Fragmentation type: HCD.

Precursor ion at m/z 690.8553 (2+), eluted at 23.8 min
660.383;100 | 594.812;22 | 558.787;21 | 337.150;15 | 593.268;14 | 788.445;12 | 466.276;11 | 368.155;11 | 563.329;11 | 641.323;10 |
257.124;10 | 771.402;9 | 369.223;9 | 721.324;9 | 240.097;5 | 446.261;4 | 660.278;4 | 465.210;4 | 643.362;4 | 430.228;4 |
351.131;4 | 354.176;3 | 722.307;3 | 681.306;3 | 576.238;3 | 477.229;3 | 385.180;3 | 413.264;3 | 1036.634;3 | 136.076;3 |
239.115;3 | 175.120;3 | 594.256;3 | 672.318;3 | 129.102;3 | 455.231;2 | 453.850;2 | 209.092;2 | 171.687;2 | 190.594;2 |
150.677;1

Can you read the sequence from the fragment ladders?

The precursor's neutral mass is 1379.696 Da, given m/z 690.8553 and charge 2+.

y ions, from the C-terminus, starting at water plus a proton (19.018):
y1 175.120: +156.102 = R
y3 369.223: +194.103 = a gap consistent with P + P
y4 466.276: +97.053 = P
y5 563.329: +97.053 = P
y6 660.383: +97.054 = P
y7 788.445: +128.062 = Q
Last y -> MH+ (whole peptide): 592.26 = a stretch of undetermined residues

Reading from the N-terminal end, the b series starts at a proton (1.007):
b2 209.092: +208.085 = tentatively A + H, order unknown
b3 337.150: +128.058 = Q
b4 465.210: +128.060 = Q
b5 593.268: +128.058 = Q
b6 721.324: +128.056 = Q

Reading, N- to C-terminus: <208.085>QQQQPPP<194.103>R (unresolved stretches are given as masses).

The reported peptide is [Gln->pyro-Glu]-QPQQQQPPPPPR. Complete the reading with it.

- [Gln->pyro-Glu]-QP: calculated 208.085, observed 208.085
- PP: calculated 194.106, observed 194.103
Its calculated mass is 1379.695 Da, and the precursor gives 1379.696.

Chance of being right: 99%
Ions assigned: 175.120 -> y(1), 209.092 -> b(2), 257.124 -> int QQ, 337.150 -> b(3), 354.176 -> int PQQ, 369.223 -> y(3), 385.180 -> int QQQ, 465.210 -> b(4), 466.276 -> y(4), 563.329 -> y(5), 576.238 -> b(5)-NH3, 593.268 -> b(5), 643.362 -> y(6)-NH3, 660.383 -> y(6), 721.324 -> b(6), 788.445 -> y(7)